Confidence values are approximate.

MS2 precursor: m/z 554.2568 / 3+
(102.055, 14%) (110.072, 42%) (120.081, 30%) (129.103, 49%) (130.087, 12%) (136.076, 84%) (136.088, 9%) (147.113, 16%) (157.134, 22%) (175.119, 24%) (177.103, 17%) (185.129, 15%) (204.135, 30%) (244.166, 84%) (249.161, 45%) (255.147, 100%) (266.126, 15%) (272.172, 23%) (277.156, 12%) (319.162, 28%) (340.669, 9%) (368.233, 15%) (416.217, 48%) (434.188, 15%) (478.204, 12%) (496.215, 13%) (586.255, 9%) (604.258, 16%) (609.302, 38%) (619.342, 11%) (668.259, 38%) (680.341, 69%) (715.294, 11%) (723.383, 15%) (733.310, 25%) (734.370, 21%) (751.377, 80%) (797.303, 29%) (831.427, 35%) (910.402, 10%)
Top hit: HQETLAAIESM[+15.9949]DN[+0.9840]GK
Estimated confidence: very strong
Next best: n/a
PTMs: oxidation on M11 and deamidation on N13
Precursor error: +4.5 ppm
Share of listed intensity explained: 45%
Protein: Aldehyde dehydrogenase 5, mitochondrial (ALD5, P40047)
Protein's organism: Saccharomyces cerevisiae
Order not shown by the fragments: H1-Q2, E3-T4, S10-M11
Matched peaks:
102.055  imm. E
110.072  imm. H
129.103  y1-H2O
130.087  y1-NH3
147.113  y1
204.135  y2
266.126  b2
319.162  y3
340.669  b6(2+)
434.188  y4
478.204  b4-H2O
496.215  b4
604.258  y6-CH4SO
609.302  b5
668.259  y6
680.341  b6
723.383  a7
751.377  b7
797.303  y7

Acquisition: Derived from Saccharomyces cerevisiae. Conditions of this sample: material: mitochondria; genotype: wild type; method: Orbitrap Exploris 480, DDA positive mode. The protease here was trypsin. Which fragmentation method? HCD.